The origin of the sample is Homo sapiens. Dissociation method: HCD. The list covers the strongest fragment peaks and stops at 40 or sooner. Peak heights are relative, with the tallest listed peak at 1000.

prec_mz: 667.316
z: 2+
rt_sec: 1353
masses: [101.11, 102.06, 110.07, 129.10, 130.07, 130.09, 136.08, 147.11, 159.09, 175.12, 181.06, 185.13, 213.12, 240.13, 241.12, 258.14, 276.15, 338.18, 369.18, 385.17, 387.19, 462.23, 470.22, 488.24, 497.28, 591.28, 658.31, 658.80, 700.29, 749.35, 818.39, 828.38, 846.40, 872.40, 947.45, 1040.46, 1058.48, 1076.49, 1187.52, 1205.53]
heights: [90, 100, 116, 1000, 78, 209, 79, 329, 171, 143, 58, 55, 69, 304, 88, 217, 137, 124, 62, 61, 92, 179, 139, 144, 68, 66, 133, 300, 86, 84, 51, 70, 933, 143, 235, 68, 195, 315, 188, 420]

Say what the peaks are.
101.11 a1
102.06 immonium E
129.10 y1-H2O
130.09 y1-NH3
147.11 y1
159.09 immonium W
240.13 b2-H2O
241.12 b2-NH3
258.14 b2
276.15 y2
369.18 b3-H2O
385.17 int(ETPG)
387.19 b3
462.23 y3
470.22 b4-H2O
488.24 b4
591.28 y4
658.31 precursor-H2O++
658.80 precursor-NH3++
700.29 int(PGTEWE)
749.35 y6
828.38 y7-H2O
846.40 y7
872.40 b8
947.45 y8
1040.46 b9-H2O
1058.48 b9
1076.49 y9
1187.52 b10
1205.53 y10

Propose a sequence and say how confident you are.
KEETPGTEWEK 99%

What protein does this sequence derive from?
Clathrin light chain B (CLTB, P09497), residues 184 to 194.